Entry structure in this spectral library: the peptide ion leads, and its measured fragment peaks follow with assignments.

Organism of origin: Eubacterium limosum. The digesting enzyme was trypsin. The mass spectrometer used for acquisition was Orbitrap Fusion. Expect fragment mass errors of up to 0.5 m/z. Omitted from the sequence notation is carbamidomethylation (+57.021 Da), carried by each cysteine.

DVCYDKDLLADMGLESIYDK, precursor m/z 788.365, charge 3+
1170.66 [2] = y10
1139.87 [2]
1122.62 [3] = b9
1109.85 [4]
1108.82 [2]
1078.53 [2]
1075.56 [2]
1051.93 [4]
1030.78 [4]
1029.78 [4]
1024.70 [2]
980.22 [3]
970.41 [3]
969.14 [3]
962.95 [3]
962.23 [2]
961.18 [9] = b17-H2O 2+
944.68 [4]
937.65 [2]
936.59 [2]
935.39 [2]
925.62 [3] = y8 isotope
924.63 [4] = y8
916.16 [2]
914.62 [2]
913.70 [8] = y16 2+ or b16 2+
911.68 [2]
904.59 [2]
900.35 [2]
871.00 [2]
870.07 [13] = b15 2+
867.40 [2]
845.13 [3]
824.42 [2]
805.37 [2]
776.36 [5]
772.96 [7]
767.45 [3]
766.33 [3]
763.04 [3]
761.32 [2]
755.33 [2]
753.50 [100] = a6
749.14 [7]
748.08 [3]
742.24 [2]
732.08 [2]
722.38 [2]
721.15 [2]
720.32 [2]
718.59 [3]
717.54 [2]
713.47 [4]
697.67 [2]
686.67 [2]
685.48 [2]
667.92 [2]
655.07 [3] = b11 2+
637.39 [2]
625.40 [5] = y5
539.08 [3]
538.29 [3]
526.77 [2]
425.33 [3] = y3
Confidence in the match: 99%

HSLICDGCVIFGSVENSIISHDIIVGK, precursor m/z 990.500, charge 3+
1424.89 [4] = y13
1417.40 [3]
1408.00 [3]
1383.97 [9] = b25 2+
1375.07 [4]
1374.09 [6]
1373.22 [5]
1335.15 [3]
1334.45 [8]
1325.59 [5]
1317.69 [3]
1316.87 [8]
1302.61 [3] = b11
1277.85 [7]
1267.50 [3]
1261.47 [3]
1260.35 [9] = y23 2+
1221.44 [4]
1220.77 [4]
1201.73 [9]
1200.92 [13]
1180.35 [4]
1155.58 [3] = b10
1123.28 [4]
1119.08 [3]
1042.36 [5] = b9
1040.94 [3]
1040.16 [5]
1039.14 [6]
1038.26 [3]
1024.23 [5]
1014.10 [3]
1013.21 [9]
981.63 [7] = y9
979.27 [5]
978.45 [5]
977.23 [5]
976.23 [3]
975.34 [15]
974.69 [15]
974.04 [3]
970.71 [5]
969.47 [6]
965.22 [4]
964.44 [16] = y18 2+ or y9-NH3
963.50 [7]
960.77 [3]
958.84 [3]
957.77 [13]
957.04 [22]
956.33 [13]
955.18 [78]
949.79 [4]
948.91 [5]
938.12 [5]
925.26 [3]
915.40 [6]
914.13 [3]
912.26 [3]
908.77 [3]
901.21 [100]
877.99 [3]
868.71 [4]
822.20 [4]
Confidence in the match: 99%

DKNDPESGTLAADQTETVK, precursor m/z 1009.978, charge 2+
1662.11 [9] = y16
1547.93 [36] = y15 isotope
1546.90 [100] = y15
1456.80 [11]
1455.64 [9]
1442.71 [12] = b14
1320.86 [14] = y13
1315.60 [8] = b13 isotope
1314.72 [46] = b13
1298.56 [9]
1259.70 [7]
1258.78 [8]
1234.65 [11] = y12 isotope
1233.81 [12] = y12
1211.14 [7]
1207.75 [8]
1200.66 [9]
1199.65 [9] = b12
1198.79 [8]
1197.53 [8]
1182.70 [9] = b12-NH3
1177.94 [10]
1138.76 [8]
1075.49 [10] = y10
1057.66 [8] = b10
1001.66 [27]
1000.98 [25] = prec-H2O 2+
992.59 [27]
991.52 [10]
988.84 [18]
987.92 [14]
982.73 [18]
981.50 [12]
977.32 [11]
976.33 [8]
975.14 [12]
970.45 [10]
967.89 [7]
962.48 [17] = y9
958.04 [13]
957.38 [17]
952.62 [34] = y18 2+
948.46 [7]
928.25 [15]
924.27 [9]
905.57 [10]
897.03 [9]
891.56 [25] = y8
887.55 [12]
849.67 [10]
820.40 [20] = y7
805.77 [9]
786.43 [17]
785.45 [22]
783.99 [8]
765.05 [8]
745.73 [8]
744.75 [8]
729.49 [9]
728.72 [19]
705.38 [22] = y6
684.40 [7]
658.36 [10]
473.29 [20] = b4
Confidence in the match: 99%

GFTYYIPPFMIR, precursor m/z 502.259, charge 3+
762.41 [1]
761.48 [5]
760.46 [6] = y6
747.47 [2]
746.36 [6] = b6 isotope
745.44 [15] = b6
744.77 [2]
729.36 [2]
728.38 [11] = b6-H2O isotope
727.38 [21] = b6-H2O
711.30 [1]
664.47 [4] = y5 isotope
663.46 [10] = y5
651.01 [12] = y10 2+
640.69 [2]
632.28 [3] = b5
630.64 [1]
600.58 [2]
593.45 [2]
591.35 [1]
590.37 [5]
589.33 [1]
581.35 [1]
566.36 [3] = y4
541.10 [1]
534.73 [1]
520.28 [1]
519.11 [3]
497.00 [1]
496.29 [13] = prec-H2O 3+
495.64 [3]
494.76 [1]
493.50 [2]
492.73 [1]
490.44 [2]
487.16 [1]
485.07 [2]
484.11 [2]
482.12 [1]
481.36 [1]
476.14 [1]
469.25 [1]
467.29 [2]
461.45 [3] = b8-H2O 2+
437.42 [2]
434.57 [2]
428.37 [2]
421.86 [4] = b7 2+
419.17 [2]
414.36 [2]
412.82 [10] = b7-H2O 2+
386.35 [3]
381.68 [12]
380.86 [100] = y6 2+
373.40 [2] = b6 2+
364.37 [2] = b6-H2O 2+
350.35 [2]
342.22 [2]
306.23 [2]
261.20 [2]
239.25 [1]
205.09 [1]
Confidence in the match: 99%

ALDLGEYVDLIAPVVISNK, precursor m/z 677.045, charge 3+
1274.68 [7] = b12 isotope
1273.68 [14] = b12
1203.69 [10] = b11 isotope
1202.71 [16] = b11
1090.55 [14] = b10 isotope
1089.56 [29] = b10
1044.83 [3]
1043.76 [9]
980.60 [6]
977.55 [4] = b9 isotope
976.56 [7] = b9
955.47 [5]
941.59 [5] = y9 isotope
940.65 [10] = y9
923.31 [14] = y17 2+
885.24 [6] = b17 2+
867.48 [9]
861.46 [6] = b8
842.60 [4]
841.77 [13] = b16 2+
829.62 [3]
828.54 [20] = y8 isotope
827.56 [46] = y8
820.52 [4]
809.14 [13] = y15 2+
785.14 [13] = b15 2+
762.39 [4] = b7
758.47 [6]
757.50 [35] = y7 isotope
756.54 [90] = y7
754.40 [7]
735.33 [4]
716.37 [3]
670.39 [3]
668.13 [12]
667.23 [9]
664.82 [8]
663.58 [3]
661.59 [5]
660.38 [3] = y6 isotope
659.49 [9] = y6
656.43 [5]
655.42 [4]
651.18 [5]
650.57 [3]
638.43 [8]
637.49 [100] = b12 2+
620.95 [6]
620.32 [8]
603.12 [5]
601.99 [82] = b11 2+
599.38 [13] = b6
592.98 [5] = b11-H2O 2+
587.83 [4]
560.41 [11] = y5
545.51 [13] = b10 2+
490.98 [5]
470.73 [4]
461.32 [10] = y4
414.39 [25] = y8 2+
413.28 [5] = b4
378.91 [38] = y7 2+
348.20 [8] = y3
300.18 [4] = b3
Confidence in the match: 99%